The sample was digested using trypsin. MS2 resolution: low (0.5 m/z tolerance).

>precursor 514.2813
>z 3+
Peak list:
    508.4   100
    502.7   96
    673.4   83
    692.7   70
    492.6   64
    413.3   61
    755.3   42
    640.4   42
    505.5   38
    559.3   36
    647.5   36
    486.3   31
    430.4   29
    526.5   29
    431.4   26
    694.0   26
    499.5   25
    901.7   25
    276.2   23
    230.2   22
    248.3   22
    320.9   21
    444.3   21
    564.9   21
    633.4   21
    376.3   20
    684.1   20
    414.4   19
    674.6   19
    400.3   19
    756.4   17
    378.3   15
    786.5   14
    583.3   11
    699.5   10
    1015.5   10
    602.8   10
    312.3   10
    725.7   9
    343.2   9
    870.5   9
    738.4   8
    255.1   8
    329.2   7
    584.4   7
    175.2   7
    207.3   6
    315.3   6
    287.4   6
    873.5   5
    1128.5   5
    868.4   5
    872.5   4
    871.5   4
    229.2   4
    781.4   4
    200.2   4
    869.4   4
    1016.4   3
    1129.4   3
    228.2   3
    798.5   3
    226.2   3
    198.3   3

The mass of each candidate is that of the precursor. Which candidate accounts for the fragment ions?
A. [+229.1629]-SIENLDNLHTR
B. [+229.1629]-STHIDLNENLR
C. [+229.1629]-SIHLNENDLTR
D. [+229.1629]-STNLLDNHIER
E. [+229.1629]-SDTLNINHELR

The answer is [+229.1629]-SIENLDNLHTR, option A. Series b and y, matched ions: 19 for A, 4 for B, 6 for C, 4 for D and 4 for E.

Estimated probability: 0.99
Ions assigned: 175.2 -> y1, 276.2 -> y2, 413.3 -> y3, 207.3 -> y3++, 526.5 -> y4, 640.4 -> y5, 320.9 -> y5++, 755.3 -> y6, 378.3 -> y6++, 868.4 -> y7, 430.4 -> b2, 559.3 -> b3, 673.4 -> b4, 786.5 -> b5, 901.7 -> b6, 1015.5 -> b7, 1128.5 -> b8, 564.9 -> b8++, 633.4 -> b9++, 684.1 -> b10++, 499.5 -> b7-H2O++, 414.4 -> y3 13C, 756.4 -> y6 13C, 1016.4 -> b7 13C, 1129.4 -> b8 13C